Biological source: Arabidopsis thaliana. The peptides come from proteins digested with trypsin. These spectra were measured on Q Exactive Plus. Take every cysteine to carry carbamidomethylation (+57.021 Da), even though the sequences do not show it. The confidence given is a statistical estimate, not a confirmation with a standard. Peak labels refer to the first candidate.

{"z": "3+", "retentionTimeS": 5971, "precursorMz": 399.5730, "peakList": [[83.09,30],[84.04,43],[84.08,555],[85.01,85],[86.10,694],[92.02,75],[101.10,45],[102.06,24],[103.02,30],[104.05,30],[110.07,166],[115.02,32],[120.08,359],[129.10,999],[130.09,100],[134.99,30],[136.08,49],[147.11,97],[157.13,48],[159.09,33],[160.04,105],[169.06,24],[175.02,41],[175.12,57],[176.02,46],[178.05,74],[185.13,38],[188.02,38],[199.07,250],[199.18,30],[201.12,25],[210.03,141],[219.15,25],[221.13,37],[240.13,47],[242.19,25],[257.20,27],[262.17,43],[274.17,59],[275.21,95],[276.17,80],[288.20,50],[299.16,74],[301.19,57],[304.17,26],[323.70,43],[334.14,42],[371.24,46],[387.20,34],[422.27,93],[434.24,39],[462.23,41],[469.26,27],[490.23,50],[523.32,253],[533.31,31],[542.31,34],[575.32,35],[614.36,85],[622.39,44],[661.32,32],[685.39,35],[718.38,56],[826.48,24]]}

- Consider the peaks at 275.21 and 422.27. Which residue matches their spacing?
  Peak-to-peak difference 147.06; matches phenylalanine (F), residue mass 147.07.

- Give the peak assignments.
    147.11 y1
  275.21 y2
  422.27 y3
  523.32 y4
  262.17 y4++
  622.39 y5
  826.48 y7
  542.31 y9++
  242.19 b2
  575.32 b5
  129.10 y1-H2O
  130.09 y1-NH3
  257.20 y2-H2O
  469.26 y8-H2O++
  533.31 y9-H2O++
  304.17 internal GFV
  334.14 internal EGF
  462.23 internal KEGF
  84.04 imm(E-H2O)
  84.08 imm(K-NH3)
  86.10 imm(L/I)
  102.06 imm(E)
  120.08 imm(F)

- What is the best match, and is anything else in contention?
  IKEGFVTFKK
ID confidence: 0.99

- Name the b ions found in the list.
  b2 and b5.

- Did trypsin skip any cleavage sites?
  Cleavage was missed after K2 and K9, for a total of 2.

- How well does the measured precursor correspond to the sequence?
  +0.6 ppm, based on a calculated m/z of 399.5728.